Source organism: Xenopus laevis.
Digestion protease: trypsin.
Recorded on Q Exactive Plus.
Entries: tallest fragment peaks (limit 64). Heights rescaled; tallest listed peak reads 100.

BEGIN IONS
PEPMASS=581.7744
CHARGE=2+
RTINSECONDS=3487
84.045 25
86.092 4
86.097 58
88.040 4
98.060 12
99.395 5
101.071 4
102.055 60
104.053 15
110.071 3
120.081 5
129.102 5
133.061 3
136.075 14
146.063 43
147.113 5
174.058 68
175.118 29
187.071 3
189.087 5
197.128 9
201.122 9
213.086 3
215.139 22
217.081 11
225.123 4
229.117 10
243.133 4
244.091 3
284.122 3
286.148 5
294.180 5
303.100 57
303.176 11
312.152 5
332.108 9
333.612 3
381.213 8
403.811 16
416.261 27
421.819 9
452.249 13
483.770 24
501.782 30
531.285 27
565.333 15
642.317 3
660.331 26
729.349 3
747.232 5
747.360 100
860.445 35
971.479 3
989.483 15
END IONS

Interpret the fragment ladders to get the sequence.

The neutral mass of the precursor (m/z 581.7744, 2+) is 1161.534 Da.

The y ions, taken from the C-terminus, build up from water plus a proton (19.018):
y1 175.118: +156.100 = R
y2 303.176: +128.058 = Q
y3 416.261: +113.085 = L/I
y4 531.285: +115.024 = D
y5 660.331: +129.046 = E
y6 747.360: +87.029 = S
y7 860.445: +113.085 = L/I
y8 989.483: +129.038 = E
MH+ - last y ion: 173.06 = M with the terminal +42.01

b series, N-terminal end first, starting from the mass of a proton (1.007):
b1 174.058: +173.051 = M with the terminal +42.01
b2 303.100: +129.042 = E

It matches (ac)-MELSEDLQR, which is 1161.534 Da by calculation. Note that the steps do not separate L from I.

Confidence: 0.99
Interpreted peaks:
E-18 immonium: 84.045
L/I immonium: 86.097
D immonium: 88.040
Q immonium: 101.071
E immonium: 102.055
M immonium: 104.053
a1: 146.063
b1: 174.058
y1: 175.118
int(SE-28): 189.087
int(LS): 201.122
int(EL-28): 215.139
int(SE): 217.081
int(EL-18): 225.123
int(DL): 229.117
int(EL): 243.133
y2-17: 286.148
b2: 303.100
y2: 303.176
int(SED): 332.108
y3: 416.261
y4: 531.285
y5-18: 642.317
y5: 660.331
y6-18: 729.349
y6: 747.360
y7: 860.445
y8-18: 971.479
y8: 989.483